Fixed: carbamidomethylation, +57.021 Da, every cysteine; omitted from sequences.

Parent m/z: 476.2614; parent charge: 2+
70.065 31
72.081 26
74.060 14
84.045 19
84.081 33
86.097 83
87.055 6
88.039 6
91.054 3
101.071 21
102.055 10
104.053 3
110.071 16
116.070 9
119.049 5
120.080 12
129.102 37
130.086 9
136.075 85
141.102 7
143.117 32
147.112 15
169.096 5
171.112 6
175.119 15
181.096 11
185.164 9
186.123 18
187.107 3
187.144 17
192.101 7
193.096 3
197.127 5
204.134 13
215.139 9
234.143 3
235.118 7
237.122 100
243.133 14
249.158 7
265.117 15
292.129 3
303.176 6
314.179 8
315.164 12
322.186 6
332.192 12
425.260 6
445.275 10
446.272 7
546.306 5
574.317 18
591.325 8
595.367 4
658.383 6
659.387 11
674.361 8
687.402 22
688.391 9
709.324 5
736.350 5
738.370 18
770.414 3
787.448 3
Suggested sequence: TYIEIQGK
Confidence in the match: 0.99
Modifications: none
Elemental formula: C43H70N10O14
Intensity explained: 61%
Labelled peaks: y1 (147.112); y2 (204.134); y3 (332.192); y4 (445.275); y5 (574.317); y6 (687.402); b2 (265.117); y1-18 (129.102); y1-17 (130.086); y2-18 (186.123); y2-17 (187.107); y3-18 (314.179); y3-17 (315.164); a1 (74.060); a2 (237.122); internal IE-28 (215.139); internal IE (243.133); imm(E-18) (84.045); imm(K-17) (84.081); imm(L/I) (86.097); imm(Q) (101.071); imm(E) (102.055); imm(Y) (136.075)

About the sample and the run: The biological source of the sample is Mytilus edulis. Protein cleavage by trypsin. Spectra were acquired on Q Exactive.